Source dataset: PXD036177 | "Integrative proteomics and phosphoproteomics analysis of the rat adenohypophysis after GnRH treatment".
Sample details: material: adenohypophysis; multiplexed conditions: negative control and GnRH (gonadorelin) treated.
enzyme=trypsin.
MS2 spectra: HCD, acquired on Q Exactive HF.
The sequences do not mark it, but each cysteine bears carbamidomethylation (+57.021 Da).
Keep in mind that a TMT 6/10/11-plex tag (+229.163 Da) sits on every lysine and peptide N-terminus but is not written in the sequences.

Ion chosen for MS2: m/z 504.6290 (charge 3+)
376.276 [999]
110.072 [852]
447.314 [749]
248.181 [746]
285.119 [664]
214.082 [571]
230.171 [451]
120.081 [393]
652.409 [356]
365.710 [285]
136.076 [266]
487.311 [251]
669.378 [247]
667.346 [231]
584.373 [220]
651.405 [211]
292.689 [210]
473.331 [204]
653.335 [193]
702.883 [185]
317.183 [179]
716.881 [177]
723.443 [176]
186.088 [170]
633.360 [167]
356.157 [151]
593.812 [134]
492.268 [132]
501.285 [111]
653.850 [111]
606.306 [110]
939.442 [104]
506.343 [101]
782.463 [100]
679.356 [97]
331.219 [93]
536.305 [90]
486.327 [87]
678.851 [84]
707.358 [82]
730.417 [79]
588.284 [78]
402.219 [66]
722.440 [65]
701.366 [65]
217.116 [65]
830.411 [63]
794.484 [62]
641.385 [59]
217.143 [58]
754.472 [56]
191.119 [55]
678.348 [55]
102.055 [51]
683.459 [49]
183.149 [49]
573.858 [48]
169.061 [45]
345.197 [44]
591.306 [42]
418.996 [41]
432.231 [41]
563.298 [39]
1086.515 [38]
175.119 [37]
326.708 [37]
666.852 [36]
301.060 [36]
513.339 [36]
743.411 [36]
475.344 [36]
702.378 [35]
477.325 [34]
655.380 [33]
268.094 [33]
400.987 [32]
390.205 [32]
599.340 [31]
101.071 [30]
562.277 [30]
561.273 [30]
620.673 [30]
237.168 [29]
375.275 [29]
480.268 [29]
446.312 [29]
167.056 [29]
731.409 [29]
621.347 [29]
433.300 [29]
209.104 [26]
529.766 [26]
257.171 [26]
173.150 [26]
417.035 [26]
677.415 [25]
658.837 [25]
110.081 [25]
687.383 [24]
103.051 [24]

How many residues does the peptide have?
The peptide has 10 residues.

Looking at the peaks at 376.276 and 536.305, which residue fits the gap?
Taking the difference yields 160.029, in agreement with cysteine (C) with carbamidomethylation, residue mass 160.031.

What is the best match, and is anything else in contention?
* GDVPALPPCK [99%]

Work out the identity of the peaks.
intact tag at 230.171, y3^2 at 317.183, y4^2 at 365.710, y1 at 376.276, b2 at 402.219, b3 at 501.285, y2 at 536.305, y3 at 633.360, a5 at 641.385, b5 at 669.378, y4 at 730.417, a6 at 754.472, b6 at 782.463